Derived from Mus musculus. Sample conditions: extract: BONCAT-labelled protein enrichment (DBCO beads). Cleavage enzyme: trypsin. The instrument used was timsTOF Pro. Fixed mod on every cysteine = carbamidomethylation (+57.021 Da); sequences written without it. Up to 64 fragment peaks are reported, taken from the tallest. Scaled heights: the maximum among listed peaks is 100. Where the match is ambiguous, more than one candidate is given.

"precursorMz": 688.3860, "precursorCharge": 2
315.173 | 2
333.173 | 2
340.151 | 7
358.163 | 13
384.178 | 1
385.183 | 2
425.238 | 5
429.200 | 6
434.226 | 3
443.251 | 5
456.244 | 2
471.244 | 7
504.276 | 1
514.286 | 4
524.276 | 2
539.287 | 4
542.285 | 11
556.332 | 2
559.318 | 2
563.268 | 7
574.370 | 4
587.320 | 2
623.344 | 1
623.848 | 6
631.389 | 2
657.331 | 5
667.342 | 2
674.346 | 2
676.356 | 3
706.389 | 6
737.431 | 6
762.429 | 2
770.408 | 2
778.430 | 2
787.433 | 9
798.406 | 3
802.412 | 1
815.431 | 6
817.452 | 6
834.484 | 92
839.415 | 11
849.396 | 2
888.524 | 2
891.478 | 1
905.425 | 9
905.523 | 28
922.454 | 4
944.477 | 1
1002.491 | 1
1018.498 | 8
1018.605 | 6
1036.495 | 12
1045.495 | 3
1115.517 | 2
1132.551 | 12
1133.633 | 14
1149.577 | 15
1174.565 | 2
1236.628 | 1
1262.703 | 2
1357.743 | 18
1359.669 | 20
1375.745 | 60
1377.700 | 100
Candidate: ELDLAPYGTLRK
Est. probability: 0.99
Close rivals: none
Mods: none
Chemical formula: C62H102N16O19
Mass error: +4.9 ppm
Matched intensity: 35%
Backbone bonds with an ion: 6 of 11
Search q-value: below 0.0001
Protein match: Synaptotagmin-12 (Syt12, Q920N7)
Position in protein: 119-130
Taxon: Mus musculus
Residues the ladder does not order: E1-L2, G8-K12
Fragment ions:
315.173 | 2 ?
333.173 | 2 ?
340.151 | 7 b(3)-H2O
358.163 | 13 b(3)
384.178 | 1 ?
385.183 | 2 ?
425.238 | 5 ?
429.200 | 6 ?
434.226 | 3 ?
443.251 | 5 a(4)
456.244 | 2 ?
471.244 | 7 b(4)
504.276 | 1 ?
514.286 | 4 a(5)
524.276 | 2 b(5)-H2O
539.287 | 4 ?
542.285 | 11 b(5)
556.332 | 2 ?
559.318 | 2 ?
563.268 | 7 ?
574.370 | 4 y(5)
587.320 | 2 ?
623.344 | 1 ?
623.848 | 6 ?
631.389 | 2 ?
657.331 | 5 ?
667.342 | 2 ?
674.346 | 2 ?
676.356 | 3 ?
706.389 | 6 ?
737.431 | 6 y(6)
762.429 | 2 ?
770.408 | 2 ?
778.430 | 2 ?
787.433 | 9 ?
798.406 | 3 ?
802.412 | 1 b(7)
815.431 | 6 ?
817.452 | 6 y(7)-NH3
834.484 | 92 y(7)
839.415 | 11 ?
849.396 | 2 ?
888.524 | 2 ?
891.478 | 1 ?
905.425 | 9 ?
905.523 | 28 y(8)
922.454 | 4 ?
944.477 | 1 ?
1002.491 | 1 ?
1018.498 | 8 ?
1018.605 | 6 y(9)
1036.495 | 12 ?
1045.495 | 3 ?
1115.517 | 2 ?
1132.551 | 12 ?
1133.633 | 14 y(10)
1149.577 | 15 ?
1174.565 | 2 ?
1236.628 | 1 ?
1262.703 | 2 ?
1357.743 | 18 ?
1359.669 | 20 ?
1375.745 | 60 ?
1377.700 | 100 ?